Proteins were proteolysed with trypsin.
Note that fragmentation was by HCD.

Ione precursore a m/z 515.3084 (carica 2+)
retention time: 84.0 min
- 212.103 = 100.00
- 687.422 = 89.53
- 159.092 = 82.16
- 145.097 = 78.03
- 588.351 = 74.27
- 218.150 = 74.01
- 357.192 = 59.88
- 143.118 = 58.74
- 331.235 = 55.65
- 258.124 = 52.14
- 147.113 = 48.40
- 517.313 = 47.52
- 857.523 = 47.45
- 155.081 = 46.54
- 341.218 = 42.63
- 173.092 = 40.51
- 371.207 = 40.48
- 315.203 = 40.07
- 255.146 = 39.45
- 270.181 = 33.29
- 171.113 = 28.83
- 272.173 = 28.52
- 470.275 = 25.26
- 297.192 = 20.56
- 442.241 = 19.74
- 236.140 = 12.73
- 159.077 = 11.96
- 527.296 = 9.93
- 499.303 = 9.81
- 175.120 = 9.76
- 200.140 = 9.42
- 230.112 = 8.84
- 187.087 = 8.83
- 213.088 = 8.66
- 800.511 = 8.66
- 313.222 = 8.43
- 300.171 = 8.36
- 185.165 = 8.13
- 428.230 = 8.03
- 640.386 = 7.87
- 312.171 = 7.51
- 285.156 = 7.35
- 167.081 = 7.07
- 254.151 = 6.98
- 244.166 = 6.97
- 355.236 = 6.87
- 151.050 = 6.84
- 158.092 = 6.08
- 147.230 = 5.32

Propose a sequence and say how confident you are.
ATGIVAWLAK [confident]

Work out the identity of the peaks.
143.118 is internal-GI-28, 145.097 is a_2, 147.113 is y_1, 155.081 is b_2-18, 159.077 is internal-TG, 159.092 is immonium W, 171.113 is internal-GI, 173.092 is b_2, 200.140 is y_2-18, 212.103 is b_3-18, 218.150 is y_2, 230.112 is b_3, 258.124 is internal-AW, 270.181 is internal-GIV, 300.171 is internal-WL, 313.222 is y_3-18, 331.235 is y_3, 341.218 is internal-GIVA, 357.192 is internal-VAW, 371.207 is internal-AWL, 470.275 is internal-IVAW, 499.303 is y_4-18, 517.313 is y_4, 588.351 is y_5, 687.422 is y_6, 800.511 is y_7, 857.523 is y_8

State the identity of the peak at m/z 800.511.
The peak at m/z 800.511 is the ion y_7, which here means the last 7 residues (IVAWLAK), charge 1+.

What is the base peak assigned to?
The peak at m/z 212.103 comes from b_3-18, that is, the first 3 residues (ATG), charge 1+ after loss of water.